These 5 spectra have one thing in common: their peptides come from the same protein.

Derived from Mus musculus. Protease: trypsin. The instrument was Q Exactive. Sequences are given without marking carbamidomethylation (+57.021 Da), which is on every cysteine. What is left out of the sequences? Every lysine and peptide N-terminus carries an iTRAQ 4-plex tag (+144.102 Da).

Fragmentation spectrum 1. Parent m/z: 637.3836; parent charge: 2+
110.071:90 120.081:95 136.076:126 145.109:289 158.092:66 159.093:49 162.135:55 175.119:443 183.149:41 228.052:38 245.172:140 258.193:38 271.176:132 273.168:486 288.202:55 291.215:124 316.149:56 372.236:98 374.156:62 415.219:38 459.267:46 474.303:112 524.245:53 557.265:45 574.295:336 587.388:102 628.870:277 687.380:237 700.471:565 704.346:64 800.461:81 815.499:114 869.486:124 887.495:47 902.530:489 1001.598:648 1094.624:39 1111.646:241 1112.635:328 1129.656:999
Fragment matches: 175.119 y_1 +R, 288.202 y_2 +L, 474.303 y_4 +SV, 587.388 y_5 +I, 700.471 y_6 +L, 815.499 y_7 +D, 902.530 y_8 +S, 1001.598 y_9 +V, 273.168 b_1 +Q, 372.236 b_2 +V, 459.267 b_3 +S, 574.295 b_4 +D, 687.380 b_5 +L, 800.461 b_6 +I, 887.495 b_7 +S, 158.092 y_1-NH3, 271.176 y_2-NH3, 557.265 b_4-NH3, 869.486 b_7-H2O, 245.172 a_1, 628.870 prec-NH3++, 316.149 int(SDL), 415.219 int(VSDL), 145.109 cleaved tag
Peptide: QVSDLISVLR - 0.99

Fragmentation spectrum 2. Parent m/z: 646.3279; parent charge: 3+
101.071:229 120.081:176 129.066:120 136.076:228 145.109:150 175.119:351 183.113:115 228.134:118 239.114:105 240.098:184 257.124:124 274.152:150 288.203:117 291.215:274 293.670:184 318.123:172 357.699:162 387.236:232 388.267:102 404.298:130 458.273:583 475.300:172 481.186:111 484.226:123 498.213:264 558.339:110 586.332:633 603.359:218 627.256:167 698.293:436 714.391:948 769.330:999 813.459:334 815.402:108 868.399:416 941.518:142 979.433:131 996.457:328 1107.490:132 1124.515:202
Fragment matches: 175.119 y_1 +R, 498.213 y_3 +YC, 627.256 y_4 +E, 698.293 y_5 +A, 769.330 y_6 +A, 868.399 y_7 +V, 996.457 y_8 +Q, 1124.515 y_9 +Q, 274.152 b_1 +E, 387.236 b_2 +L, 458.273 b_3 +A, 586.332 b_4 +Q, 714.391 b_5 +Q, 813.459 b_6 +V, 941.518 b_7 +Q, 318.123 y_2-NH3, 481.186 y_3-NH3, 979.433 y_8-NH3, 1107.490 y_9-NH3, 558.339 a_4, 228.134 int(QV), 257.124 int(QQ), 101.071 immonium Q, 136.076 immonium Y, 145.109 cleaved tag
Peptide: ELAQQVQQVAAEYCR - 0.99

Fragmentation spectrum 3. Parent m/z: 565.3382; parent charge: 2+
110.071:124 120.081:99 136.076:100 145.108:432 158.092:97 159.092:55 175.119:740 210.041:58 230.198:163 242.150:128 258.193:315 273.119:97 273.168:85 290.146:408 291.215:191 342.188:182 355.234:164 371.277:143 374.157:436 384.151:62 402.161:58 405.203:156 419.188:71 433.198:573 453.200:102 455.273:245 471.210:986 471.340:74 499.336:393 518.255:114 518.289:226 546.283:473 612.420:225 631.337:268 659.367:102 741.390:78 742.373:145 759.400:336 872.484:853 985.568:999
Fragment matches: 175.119 y_1 +R, 290.146 y_2 +D, 419.188 y_3 +E, 518.255 y_4 +V, 631.337 y_5 +L, 759.400 y_6 +Q, 872.484 y_7 +L, 258.193 b_1 +L, 371.277 b_2 +L, 499.336 b_3 +Q, 612.420 b_4 +L, 158.092 y_1-NH3, 273.119 y_2-NH3, 402.161 y_3-NH3, 741.390 y_6-H2O, 742.373 y_6-NH3, 230.198 a_1, 471.340 a_3, 242.150 int(LQ), 355.234 int(LQL), 145.108 cleaved tag
Peptide: LLQLVEDR - 0.99

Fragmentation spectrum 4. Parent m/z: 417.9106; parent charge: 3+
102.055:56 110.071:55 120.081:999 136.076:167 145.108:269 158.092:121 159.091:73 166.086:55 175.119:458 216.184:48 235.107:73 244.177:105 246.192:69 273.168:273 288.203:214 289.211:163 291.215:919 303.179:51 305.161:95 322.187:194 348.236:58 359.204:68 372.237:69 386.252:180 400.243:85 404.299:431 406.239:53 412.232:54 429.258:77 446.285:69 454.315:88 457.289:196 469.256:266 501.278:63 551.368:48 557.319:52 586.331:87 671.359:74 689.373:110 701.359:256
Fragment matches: 291.215 y_1 +K, 404.299 y_2 +L, 551.368 y_3 +F, 273.168 b_1 +Q, 386.252 b_2 +L, 457.289 b_3 +A, 586.331 b_4 +E, 701.359 b_5 +D, 412.232 prec-NH3+++, 102.055 immonium E, 120.081 immonium F, 145.108 cleaved tag
Peptide: QLAEDFLK - 0.99

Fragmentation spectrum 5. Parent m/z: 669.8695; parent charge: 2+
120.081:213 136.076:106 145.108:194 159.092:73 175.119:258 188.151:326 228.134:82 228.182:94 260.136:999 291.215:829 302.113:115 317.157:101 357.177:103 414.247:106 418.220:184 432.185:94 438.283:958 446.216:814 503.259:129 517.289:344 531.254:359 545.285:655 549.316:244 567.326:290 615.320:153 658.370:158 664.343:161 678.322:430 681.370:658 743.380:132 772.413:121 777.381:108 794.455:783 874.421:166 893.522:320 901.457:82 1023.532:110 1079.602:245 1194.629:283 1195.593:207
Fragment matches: 291.215 y_1 +K, 438.283 y_2 +F, 567.326 y_3 +E, 681.370 y_4 +N, 794.455 y_5 +L, 893.522 y_6 +V, 1079.602 y_7 +W, 260.136 b_1 +D, 446.216 b_2 +W, 545.285 b_3 +V, 658.370 b_4 +L, 772.413 b_5 +N, 901.457 b_6 +E, 549.316 y_3-H2O, 664.343 y_4-NH3, 418.220 a_2, 517.289 a_3, 228.134 int(LN), 357.177 int(LNE), 120.081 immonium F, 159.092 immonium W, 145.108 cleaved tag
Peptide: DWVLNEFK - 0.99

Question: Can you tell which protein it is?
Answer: Probable ATP-dependent RNA helicase DDX5 (Ddx5, Q61656).

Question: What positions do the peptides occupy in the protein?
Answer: ELAQQVQQVAAEYCR (178-192), QLAEDFLK (288-295), DWVLNEFK (381-388), QVSDLISVLR (452-461), LLQLVEDR (471-478).

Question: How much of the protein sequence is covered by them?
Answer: Together they cover 49 out of 614 residues (8%).